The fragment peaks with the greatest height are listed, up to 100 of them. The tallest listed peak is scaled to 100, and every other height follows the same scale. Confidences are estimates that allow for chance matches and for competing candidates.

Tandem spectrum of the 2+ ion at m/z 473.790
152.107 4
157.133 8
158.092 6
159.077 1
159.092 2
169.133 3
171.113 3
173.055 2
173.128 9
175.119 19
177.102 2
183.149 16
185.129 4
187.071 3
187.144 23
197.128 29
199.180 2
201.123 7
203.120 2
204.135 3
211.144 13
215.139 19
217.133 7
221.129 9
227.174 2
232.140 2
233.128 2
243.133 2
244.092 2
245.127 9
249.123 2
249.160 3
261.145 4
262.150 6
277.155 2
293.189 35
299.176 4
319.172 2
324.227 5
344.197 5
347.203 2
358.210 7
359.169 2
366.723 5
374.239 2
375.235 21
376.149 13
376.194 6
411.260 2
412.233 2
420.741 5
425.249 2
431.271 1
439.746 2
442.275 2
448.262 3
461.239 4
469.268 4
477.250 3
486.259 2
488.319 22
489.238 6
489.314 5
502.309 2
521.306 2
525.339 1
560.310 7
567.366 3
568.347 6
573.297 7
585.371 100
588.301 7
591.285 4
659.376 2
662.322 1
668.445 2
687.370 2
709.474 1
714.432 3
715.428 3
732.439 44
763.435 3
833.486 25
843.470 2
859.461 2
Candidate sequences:
#1 ITFPILSR [99%]
Molecular formula: C45H75N11O11
Theoretical neutral mass: 945.5648 Da
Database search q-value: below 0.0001
From protein: Pyridoxal-phosphate dependent enzyme (SPOA0435, Q5LKE6)
Residues: 244-251
Species: Ruegeria pomeroyi
Measured neutral mass: 945.565 Da
Residues whose order the peaks leave open: none
Labelled peaks: {"y1": 175.12, "y2": 262.15, "y3": 375.24, "y4": 488.32, "y5": 585.37, "y5++": 293.19, "y6": 732.44, "y6++": 366.72, "y7": 833.49, "b2": 215.14, "y1-NH3": 158.09, "y2-NH3": 245.13, "y3-NH3": 358.21, "y5-H2O": 567.37, "y5-NH3": 568.35, "y6-H2O": 714.43, "b2-H2O": 197.13, "b3-H2O": 344.20, "a2": 187.14, "int LS-CO": 173.13, "int PI-CO": 183.15, "int IL-CO": 199.18, "int LS": 201.12, "int PI": 211.14, "int TF-CO": 221.13, "int IL": 227.17, "int TF": 249.12, "int PIL": 324.23, "int PILS": 411.26}

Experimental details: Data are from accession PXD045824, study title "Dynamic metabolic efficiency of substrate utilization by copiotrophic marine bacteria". The study covers Alteromonas macleodii and Ruegeria pomeroyi DSS-3. The sample: strain: DSS-3; material: cells; medium: glucose + acetate. Digest: trypsin. Source instrument: Orbitrap Fusion.